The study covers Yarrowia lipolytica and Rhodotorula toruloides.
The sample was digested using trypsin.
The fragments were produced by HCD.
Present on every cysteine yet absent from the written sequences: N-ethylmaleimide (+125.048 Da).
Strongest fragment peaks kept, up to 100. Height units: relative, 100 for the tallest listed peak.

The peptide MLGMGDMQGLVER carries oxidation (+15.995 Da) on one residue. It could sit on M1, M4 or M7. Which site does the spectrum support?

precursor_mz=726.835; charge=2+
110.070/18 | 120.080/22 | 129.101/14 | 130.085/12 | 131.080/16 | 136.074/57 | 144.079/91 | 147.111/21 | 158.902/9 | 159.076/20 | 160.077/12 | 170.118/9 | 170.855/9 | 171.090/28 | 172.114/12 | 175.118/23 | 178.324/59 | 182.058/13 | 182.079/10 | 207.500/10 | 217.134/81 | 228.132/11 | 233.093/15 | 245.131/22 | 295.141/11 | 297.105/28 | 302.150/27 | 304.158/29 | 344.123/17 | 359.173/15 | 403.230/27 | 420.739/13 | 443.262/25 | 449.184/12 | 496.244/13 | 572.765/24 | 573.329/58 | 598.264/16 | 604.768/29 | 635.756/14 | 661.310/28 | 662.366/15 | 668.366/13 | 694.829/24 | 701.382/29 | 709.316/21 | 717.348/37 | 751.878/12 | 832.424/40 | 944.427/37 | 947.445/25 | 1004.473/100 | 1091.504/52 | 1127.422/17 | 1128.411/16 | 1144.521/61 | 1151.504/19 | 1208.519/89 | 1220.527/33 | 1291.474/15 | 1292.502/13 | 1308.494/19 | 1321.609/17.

The evidence from y11++ at 604.768, y12++ at 661.310 and y11+ at 1208.519 fits M4 and not M1. The evidence from y7+ at 832.424, y8+ at 947.445 and y9+ at 1004.473 fits M4 and not M7. The residue carrying it is M4: MLGM[Oxidation]GDMQGLVER.

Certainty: confident
Matched peaks:
- y1+, 175.118
- a2+, 217.134
- b2+, 245.131
- b3+, 302.150
- y2+, 304.158
- y3+, 403.230
- b4+, 449.184
- y11-CH4SO++, 572.765
- y5+, 573.329
- y11++, 604.768
- y12++, 661.310
- p-CH4SO++, 694.829
- y6+, 701.382
- y7+, 832.424
- y8+, 947.445
- y9+, 1004.473
- y11-CH4SO+, 1144.521
- y10+, 1151.504
- y11+, 1208.519
- y12+, 1321.609